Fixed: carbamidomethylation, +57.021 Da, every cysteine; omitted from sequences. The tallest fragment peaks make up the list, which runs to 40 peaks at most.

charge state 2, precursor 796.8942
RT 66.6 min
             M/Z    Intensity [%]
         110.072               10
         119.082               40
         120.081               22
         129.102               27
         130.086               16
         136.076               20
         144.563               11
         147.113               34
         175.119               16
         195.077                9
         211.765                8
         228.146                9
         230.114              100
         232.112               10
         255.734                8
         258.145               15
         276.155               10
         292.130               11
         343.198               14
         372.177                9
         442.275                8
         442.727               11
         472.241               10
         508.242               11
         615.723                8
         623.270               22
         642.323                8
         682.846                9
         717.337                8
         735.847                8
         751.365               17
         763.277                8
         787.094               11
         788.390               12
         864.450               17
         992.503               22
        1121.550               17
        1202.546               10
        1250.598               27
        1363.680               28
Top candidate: TQLEEQLKDMTEK [very strong]
Formula: C66H113N17O26S | Precursor error: -1.6 ppm | Source protein: GrpE protein homolog (grpel1, A0A8P4K2Y8) | Protein positions: 68-80 | Species: Dicentrarchus labrax | Neutral mass: 1591.774 Da | Order not fixed by the main ion series: T1-Q2, M10-T11
Annotated peaks: 147.113 [y1] | 276.155 [y2] | 508.242 [y4] | 623.270 [y5] | 751.365 [y6] | 864.450 [y7] | 992.503 [y8] | 1121.550 [y9] | 1250.598 [y10] | 1363.680 [y11] | 230.114 [b2] | 343.198 [b3] | 472.241 [b4] | 129.102 [y1-H2O] | 130.086 [y1-NH3] | 258.145 [y2-H2O] | 788.390 [precursor-NH3++] | 372.177 [internal LEE]

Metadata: Sample source (organism): Dicentrarchus labrax. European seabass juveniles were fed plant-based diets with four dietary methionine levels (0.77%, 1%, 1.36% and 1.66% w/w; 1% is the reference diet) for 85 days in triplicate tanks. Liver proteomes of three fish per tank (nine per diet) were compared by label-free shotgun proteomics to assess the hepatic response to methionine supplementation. Recorded for this sample: material: liver; time: 85 days of feeding. Proteins were subjected to digestion with trypsin. Recorded on Q Exactive.